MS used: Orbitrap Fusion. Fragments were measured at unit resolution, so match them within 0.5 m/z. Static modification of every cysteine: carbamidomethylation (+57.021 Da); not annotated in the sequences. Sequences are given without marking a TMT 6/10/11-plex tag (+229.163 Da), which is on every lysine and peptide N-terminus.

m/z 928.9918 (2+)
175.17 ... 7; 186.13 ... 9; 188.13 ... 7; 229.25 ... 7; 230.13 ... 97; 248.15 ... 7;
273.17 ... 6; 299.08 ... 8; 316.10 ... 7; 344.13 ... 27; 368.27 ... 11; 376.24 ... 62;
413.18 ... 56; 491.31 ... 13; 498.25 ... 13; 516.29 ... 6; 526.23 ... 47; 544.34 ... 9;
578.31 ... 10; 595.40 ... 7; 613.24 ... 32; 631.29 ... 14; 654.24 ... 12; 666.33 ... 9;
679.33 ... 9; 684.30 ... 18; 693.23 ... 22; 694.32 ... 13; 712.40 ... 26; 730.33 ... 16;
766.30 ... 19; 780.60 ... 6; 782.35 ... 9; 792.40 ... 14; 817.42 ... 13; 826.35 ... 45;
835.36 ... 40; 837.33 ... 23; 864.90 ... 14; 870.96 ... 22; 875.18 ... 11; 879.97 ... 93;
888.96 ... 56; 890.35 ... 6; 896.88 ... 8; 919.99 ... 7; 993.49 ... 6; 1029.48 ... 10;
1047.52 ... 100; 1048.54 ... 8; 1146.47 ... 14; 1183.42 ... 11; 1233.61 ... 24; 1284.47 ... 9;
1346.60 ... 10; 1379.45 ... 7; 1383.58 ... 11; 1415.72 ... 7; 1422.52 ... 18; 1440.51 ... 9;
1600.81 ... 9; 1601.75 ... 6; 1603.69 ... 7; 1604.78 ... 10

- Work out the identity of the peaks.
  [(376.24, "y1"), (491.31, "y2"), (578.31, "y3"), (679.33, "y4"), (766.30, "y5"), (837.33, "y6"), (1047.52, "y8"), (1146.47, "y9"), (1233.61, "y10"), (1346.60, "y11"), (344.13, "b1"), (1029.48, "y8-H2O"), (1415.72, "y12-H3PO4"), (413.18, "b2-H3PO4"), (526.23, "b3-H3PO4"), (613.24, "b4-H3PO4"), (693.23, "b4-H2O"), (712.40, "b5-H3PO4"), (792.40, "b5-H2O"), (890.35, "b6-NH3"), (993.49, "b8-H3PO4"), (1383.58, "b12-H3PO4"), (316.10, "a1"), (782.35, "a5"), (879.97, "prec-H3PO4++"), (919.99, "prec-H2O++"), (1048.54, "y8 13C")]

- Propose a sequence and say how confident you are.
  NS(+79.97)ISVPIASTSDK [99%]